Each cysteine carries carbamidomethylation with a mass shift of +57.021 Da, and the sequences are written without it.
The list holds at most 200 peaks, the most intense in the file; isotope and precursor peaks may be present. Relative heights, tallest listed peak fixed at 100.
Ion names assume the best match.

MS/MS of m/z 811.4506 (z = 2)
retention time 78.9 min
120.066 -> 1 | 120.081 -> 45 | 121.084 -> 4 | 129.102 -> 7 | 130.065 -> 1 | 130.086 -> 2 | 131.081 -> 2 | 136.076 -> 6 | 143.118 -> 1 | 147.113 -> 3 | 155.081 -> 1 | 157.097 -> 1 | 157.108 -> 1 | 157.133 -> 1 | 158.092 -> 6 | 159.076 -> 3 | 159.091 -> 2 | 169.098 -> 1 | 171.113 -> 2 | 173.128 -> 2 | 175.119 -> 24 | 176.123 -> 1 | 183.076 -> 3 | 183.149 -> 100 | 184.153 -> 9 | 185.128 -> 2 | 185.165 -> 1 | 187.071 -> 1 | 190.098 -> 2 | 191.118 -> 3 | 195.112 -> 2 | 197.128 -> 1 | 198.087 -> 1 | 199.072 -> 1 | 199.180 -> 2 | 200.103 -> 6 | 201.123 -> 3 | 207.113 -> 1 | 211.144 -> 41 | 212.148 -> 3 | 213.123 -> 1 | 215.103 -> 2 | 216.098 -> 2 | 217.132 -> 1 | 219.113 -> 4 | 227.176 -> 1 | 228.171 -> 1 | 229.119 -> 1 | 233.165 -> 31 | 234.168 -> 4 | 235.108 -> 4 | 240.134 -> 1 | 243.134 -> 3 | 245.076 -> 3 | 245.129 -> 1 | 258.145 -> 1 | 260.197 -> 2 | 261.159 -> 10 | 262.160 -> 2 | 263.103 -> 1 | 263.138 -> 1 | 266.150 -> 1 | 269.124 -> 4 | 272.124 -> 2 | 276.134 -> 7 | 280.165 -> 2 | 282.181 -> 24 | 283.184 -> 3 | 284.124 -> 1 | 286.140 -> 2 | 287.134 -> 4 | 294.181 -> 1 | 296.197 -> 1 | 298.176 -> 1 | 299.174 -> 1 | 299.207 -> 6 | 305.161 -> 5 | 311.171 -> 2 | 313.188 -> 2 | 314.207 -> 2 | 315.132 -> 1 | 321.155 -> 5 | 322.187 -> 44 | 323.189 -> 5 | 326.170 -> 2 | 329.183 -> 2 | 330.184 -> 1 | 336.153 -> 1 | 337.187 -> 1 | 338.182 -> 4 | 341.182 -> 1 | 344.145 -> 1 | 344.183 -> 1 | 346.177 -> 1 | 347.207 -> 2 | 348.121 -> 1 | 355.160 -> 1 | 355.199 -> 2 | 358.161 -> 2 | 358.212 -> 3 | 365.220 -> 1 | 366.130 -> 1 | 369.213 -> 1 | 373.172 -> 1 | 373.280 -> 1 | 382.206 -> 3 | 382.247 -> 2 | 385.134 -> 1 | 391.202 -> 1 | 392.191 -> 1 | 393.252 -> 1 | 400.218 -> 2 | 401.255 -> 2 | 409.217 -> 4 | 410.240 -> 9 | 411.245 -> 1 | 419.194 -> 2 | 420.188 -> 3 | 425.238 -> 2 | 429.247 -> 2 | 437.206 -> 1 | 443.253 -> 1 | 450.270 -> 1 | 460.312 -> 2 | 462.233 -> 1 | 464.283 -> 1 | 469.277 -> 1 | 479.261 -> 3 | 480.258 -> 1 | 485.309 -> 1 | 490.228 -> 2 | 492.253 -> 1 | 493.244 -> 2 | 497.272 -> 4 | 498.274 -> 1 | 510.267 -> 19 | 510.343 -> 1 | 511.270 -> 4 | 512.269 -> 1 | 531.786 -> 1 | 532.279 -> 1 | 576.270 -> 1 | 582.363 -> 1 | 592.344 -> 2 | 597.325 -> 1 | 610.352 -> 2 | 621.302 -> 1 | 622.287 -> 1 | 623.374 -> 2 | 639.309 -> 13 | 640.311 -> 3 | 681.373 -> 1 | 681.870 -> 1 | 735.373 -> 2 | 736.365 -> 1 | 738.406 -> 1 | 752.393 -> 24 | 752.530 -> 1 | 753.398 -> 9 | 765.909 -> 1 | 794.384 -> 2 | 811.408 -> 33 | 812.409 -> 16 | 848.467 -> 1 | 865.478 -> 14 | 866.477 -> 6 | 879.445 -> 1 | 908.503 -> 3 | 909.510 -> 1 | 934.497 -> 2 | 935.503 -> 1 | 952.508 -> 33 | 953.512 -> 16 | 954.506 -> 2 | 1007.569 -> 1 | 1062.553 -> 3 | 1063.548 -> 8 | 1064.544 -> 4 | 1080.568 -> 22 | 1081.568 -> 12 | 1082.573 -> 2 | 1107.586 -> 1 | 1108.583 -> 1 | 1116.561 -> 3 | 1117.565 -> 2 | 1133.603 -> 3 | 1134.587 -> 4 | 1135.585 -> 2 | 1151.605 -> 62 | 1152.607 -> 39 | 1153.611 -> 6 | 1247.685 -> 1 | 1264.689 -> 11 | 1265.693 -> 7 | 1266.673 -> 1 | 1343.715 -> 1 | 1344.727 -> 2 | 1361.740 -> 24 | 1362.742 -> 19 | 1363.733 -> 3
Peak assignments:
175.12,y1
338.18,y2
409.22,y3
510.27,y4
639.31,y5
752.39,y6
865.48,y7
952.51,y8
1080.57,y9
1151.61,y10
1264.69,y11
1361.74,y12
681.37,y12^2+
261.16,b2
358.21,b3
157.11,y1-18
158.09,y1-17
321.16,y2-17
392.19,y3-17
492.25,y4-18
493.24,y4-17
621.30,y5-18
622.29,y5-17
735.37,y6-17
934.50,y8-18
1062.55,y9-18
1063.55,y9-17
531.79,y9-18^2+
532.28,y9-17^2+
1133.60,y10-18
1134.59,y10-17
1344.73,y12-17
233.17,a2
157.13,internal IA-28
173.13,internal SI-28
183.15,internal IP-28
185.13,internal IA
198.09,internal QS-18
199.18,internal IL-28
200.10,internal AQ
201.12,internal SI
207.11,internal AY-28
211.14,internal IP
216.10,internal QS
227.18,internal IL
235.11,internal AY
243.13,internal LE
269.12,internal AQS-18
282.18,internal PIA
287.13,internal AQS
296.20,internal SIL-18
311.17,internal QSI-18
313.19,internal IAQ
314.21,internal SIL
326.17,internal LET-18
329.18,internal QSI
336.15,internal TAY
344.18,internal LET
400.22,internal IAQS
410.24,internal PIAQ
443.25,internal SILE
497.27,internal PIAQS
610.35,internal PIAQSI
120.08,imm. F
136.08,imm. Y
121.08,imm. F isotope
176.12,y1 isotope
184.15,internal IP-28 isotope
212.15,internal IP isotope
234.17,a2 isotope
262.16,b2 isotope
283.18,internal PIA isotope
330.18,internal QSI isotope
411.25,internal PIAQ isotope
498.27,internal PIAQS isotope
511.27,y4 isotope
512.27,y4 2nd isotope
640.31,y5 isotope
681.87,y12^2+ isotope
753.40,y6 isotope
866.48,y7 isotope
935.50,y8-18 isotope
953.51,y8 isotope
1064.54,y9-17 isotope
1081.57,y9 isotope
1082.57,y9 2nd isotope
1135.59,y10-17 isotope
1152.61,y10 isotope
1153.61,y10 2nd isotope
1265.69,y11 isotope
1362.74,y12 isotope
1363.73,y12 2nd isotope
Best hit: FIPIAQSILETAYR (prob. 99%)
Molecular formula: C76H120N18O21
Calculated monoisotopic mass: 1620.8875 Da
Backbone bonds with an ion: 12 of 13
From protein: Protein translocase subunit SecD (secD, Q73PW4)
Stretches of unproven order: F1-I2

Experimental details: Sampled organism(s): Treponema denticola ATCC 35405. Experimental condition: strain: ATCC 35405. Proteins were digested with trypsin. The spectra were recorded on Q Exactive.